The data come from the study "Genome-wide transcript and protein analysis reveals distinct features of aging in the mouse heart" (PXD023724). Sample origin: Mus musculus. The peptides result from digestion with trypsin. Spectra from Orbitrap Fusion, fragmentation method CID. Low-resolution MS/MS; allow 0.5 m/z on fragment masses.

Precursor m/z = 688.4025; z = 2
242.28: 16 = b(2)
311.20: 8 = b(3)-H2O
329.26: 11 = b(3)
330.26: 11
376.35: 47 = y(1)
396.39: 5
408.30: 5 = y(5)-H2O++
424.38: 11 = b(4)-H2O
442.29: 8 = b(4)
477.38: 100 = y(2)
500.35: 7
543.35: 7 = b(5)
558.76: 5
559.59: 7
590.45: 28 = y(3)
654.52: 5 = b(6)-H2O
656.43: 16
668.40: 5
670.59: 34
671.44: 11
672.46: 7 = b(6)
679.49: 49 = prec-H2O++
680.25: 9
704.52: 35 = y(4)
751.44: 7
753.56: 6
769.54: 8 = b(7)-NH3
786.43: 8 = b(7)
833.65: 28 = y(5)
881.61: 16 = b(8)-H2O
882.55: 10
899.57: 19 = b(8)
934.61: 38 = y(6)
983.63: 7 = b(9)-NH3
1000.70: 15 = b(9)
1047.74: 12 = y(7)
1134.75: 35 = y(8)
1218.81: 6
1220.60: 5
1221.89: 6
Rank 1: LQSLTENLTK(+229.16)
Probability correct: 99%
Other candidates: none
Mods: a TMT 6/10/11-plex tag on K10
Calculated mass: 1374.7921 Da
Mass error: -1.2 ppm
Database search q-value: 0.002
From protein: Desmoplakin (Dsp, E9Q557)
Location: 1718-1727
Order taken from the database: L1-Q2